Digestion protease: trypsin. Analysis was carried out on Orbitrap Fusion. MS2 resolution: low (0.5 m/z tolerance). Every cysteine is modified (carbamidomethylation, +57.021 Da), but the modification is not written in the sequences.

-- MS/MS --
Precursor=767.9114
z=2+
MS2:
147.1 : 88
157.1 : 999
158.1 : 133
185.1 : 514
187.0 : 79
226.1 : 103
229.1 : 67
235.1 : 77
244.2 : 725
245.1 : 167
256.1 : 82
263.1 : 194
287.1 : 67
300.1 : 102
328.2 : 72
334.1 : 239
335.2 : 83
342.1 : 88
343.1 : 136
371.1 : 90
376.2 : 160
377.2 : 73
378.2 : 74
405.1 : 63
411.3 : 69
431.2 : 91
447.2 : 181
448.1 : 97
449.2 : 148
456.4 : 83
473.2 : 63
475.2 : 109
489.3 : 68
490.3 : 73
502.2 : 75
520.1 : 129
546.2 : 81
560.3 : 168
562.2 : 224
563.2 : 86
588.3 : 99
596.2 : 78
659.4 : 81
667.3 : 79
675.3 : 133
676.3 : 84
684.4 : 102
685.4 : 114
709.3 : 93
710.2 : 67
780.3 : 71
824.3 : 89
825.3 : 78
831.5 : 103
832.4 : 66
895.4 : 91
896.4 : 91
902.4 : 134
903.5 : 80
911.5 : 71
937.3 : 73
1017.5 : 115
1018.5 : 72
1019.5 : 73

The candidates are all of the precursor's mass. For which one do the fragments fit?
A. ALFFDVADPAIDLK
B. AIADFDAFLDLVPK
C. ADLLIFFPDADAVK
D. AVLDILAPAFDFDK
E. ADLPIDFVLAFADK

AIADFDAFLDLVPK, option B.

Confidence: very strong, 99%
Peaks accounted for:
  157.1 a2+
  244.2 y2+
  185.1 b2+
  343.1 y3+ or a4+
  902.4 y8+
  1017.5 y9+
  226.1 y2-H2O+
  831.5 y7+
  684.4 y6+
  371.1 b4+
  147.1 y1+
  456.4 y4+
  256.1 b3+
  903.5 y8+ 13C
  490.3 a5+
  1018.5 y9+ 13C
  832.4 y7+ 13C